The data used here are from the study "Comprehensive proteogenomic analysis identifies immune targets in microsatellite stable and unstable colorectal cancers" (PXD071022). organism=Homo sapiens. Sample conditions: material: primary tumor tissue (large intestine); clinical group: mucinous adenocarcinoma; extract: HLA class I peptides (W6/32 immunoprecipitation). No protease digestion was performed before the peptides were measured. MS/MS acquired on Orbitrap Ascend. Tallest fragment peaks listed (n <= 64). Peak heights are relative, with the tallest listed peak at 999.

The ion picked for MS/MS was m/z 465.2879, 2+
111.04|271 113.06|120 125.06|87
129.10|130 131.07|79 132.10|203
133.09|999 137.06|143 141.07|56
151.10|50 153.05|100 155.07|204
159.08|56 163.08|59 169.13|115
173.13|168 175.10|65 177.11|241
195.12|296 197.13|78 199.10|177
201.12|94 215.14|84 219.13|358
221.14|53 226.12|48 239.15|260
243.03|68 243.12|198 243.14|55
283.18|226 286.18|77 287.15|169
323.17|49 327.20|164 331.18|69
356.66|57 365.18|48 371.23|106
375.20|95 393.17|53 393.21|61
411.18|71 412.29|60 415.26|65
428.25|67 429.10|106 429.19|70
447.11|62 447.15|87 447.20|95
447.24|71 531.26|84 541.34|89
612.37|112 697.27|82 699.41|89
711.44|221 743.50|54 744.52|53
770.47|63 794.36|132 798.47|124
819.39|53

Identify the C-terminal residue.
It is leucine or isoleucine (L/I).

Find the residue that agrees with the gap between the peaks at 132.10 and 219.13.
With a residue mass of 87.03, serine (S) matches the gap of 87.03.

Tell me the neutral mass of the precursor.
928.561 Da = 2 × (m/z − 1.00728).

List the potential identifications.
GEIKIAVSI 99%

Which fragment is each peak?
ion	m/z
y1+	132.10
a2+	159.08
y2-H2O+	201.12
y2+	219.13
y4-H2O+	371.23
b4+	428.25
b5+	541.34
b6+	612.37
b7+	711.44
y7+	743.50
a8+	770.47
b8+	798.47

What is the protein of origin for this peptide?
Constitutive coactivator of PPAR-gamma-like protein 1 (FAM120A, Q9NZB2), residues 579 to 587.

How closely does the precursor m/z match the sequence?
By calculation the m/z is 465.2869, which means an error of +2.1 ppm.

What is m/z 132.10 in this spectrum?
m/z 132.10 is y1+: the last residue (I), charge 1+.